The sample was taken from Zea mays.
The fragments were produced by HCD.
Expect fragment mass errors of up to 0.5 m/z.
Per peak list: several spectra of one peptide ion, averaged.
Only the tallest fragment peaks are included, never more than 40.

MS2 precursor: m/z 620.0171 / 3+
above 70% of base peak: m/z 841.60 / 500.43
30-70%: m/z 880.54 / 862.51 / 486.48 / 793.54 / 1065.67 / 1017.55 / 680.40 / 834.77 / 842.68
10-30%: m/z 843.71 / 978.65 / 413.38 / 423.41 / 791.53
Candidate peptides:
- ATQEHLISHILPMLVR | 90%
Elemental formula: C83H140N24O22S; Order not fixed by the main ion series: A1-L6, I10-R16
Peak identities: y4-H2O+ or b9-H2O++ = 500.43, b6+ = 680.40, y7+ = 841.60, b8-H2O+ = 862.51, b8+ = 880.54, y8+ = 978.65, b9+ = 1017.55, y9+ = 1065.67